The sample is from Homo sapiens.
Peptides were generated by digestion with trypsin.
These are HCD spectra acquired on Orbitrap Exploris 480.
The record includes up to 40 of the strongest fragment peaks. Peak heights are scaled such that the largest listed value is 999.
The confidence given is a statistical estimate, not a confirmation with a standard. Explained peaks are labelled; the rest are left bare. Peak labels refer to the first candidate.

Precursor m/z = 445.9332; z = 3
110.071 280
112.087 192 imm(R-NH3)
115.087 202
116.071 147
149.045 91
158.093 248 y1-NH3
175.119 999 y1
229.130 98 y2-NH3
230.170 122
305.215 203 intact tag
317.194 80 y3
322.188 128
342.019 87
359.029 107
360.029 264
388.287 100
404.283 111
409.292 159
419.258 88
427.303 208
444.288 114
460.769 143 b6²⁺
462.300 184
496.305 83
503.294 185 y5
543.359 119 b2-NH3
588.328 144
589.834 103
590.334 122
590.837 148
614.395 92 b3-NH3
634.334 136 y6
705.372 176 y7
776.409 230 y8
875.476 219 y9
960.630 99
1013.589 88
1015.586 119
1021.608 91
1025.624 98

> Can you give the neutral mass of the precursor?
1334.778 Da, the result of (m/z minus 1.00728) times 3.

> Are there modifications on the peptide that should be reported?
Yes, the peptide carries a TMTpro tag on the N-terminus.

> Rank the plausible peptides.
#1 (tmtpro)-RVAAMSVAAR - high, 99%

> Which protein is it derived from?
Pre-mRNA-splicing factor ATP-dependent RNA helicase DHX16 (DHX16, O60231), residues 455 to 464.